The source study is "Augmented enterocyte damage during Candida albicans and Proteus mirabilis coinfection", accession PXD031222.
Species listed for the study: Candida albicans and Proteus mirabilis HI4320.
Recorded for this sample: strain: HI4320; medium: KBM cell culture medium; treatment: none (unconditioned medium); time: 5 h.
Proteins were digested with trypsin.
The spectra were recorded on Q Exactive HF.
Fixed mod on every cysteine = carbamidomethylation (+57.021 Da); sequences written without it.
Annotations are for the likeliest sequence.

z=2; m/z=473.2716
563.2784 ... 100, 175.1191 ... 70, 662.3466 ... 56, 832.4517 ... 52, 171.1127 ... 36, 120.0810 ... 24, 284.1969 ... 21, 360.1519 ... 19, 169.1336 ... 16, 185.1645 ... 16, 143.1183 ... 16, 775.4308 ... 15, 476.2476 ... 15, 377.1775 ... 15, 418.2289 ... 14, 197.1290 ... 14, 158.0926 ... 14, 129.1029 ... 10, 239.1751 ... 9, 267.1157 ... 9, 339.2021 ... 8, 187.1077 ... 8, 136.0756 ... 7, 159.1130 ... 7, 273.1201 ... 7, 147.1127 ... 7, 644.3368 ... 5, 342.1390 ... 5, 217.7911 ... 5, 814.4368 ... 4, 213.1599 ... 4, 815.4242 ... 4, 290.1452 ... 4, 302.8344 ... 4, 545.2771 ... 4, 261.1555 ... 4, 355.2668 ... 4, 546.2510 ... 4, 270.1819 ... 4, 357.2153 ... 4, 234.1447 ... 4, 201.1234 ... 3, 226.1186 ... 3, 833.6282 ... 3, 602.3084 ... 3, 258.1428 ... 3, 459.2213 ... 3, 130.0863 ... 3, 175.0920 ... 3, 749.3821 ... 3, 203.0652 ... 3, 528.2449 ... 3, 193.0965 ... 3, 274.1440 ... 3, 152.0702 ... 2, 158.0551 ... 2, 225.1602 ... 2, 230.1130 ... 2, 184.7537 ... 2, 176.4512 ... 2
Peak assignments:
- y1, 175.1191
- y2, 290.1452
- y3, 377.1775
- y4, 476.2476
- y5, 563.2784
- y6, 662.3466
- y7, 775.4308
- y8, 832.4517
- b2, 171.1127
- b3, 284.1969
- y1-NH3, 158.0926
- y2-NH3, 273.1201
- y3-NH3, 360.1519
- y4-NH3, 459.2213
- y4-NH3++, 230.1130
- y5-NH3, 546.2510
- y6-H2O, 644.3368
- y8-H2O, 814.4368
- y8-NH3, 815.4242
- a2, 143.1183
- internal VS-CO, 159.1130
- internal LV-CO, 185.1645
- internal VS, 187.1077
- internal SD, 203.0652
- internal LV, 213.1599
- internal GLV, 270.1819
- internal GLVS, 357.2153
Proposed sequence: IGLVSVSDR (99%)
Formula: C40H72N12O14
Theoretical neutral mass: 944.5291 Da
Cleavages seen: 8 of 8
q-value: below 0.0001
Source protein: Molybdopterin adenylyltransferase (mog, B4F2V4)
Residues whose order the peaks leave open: none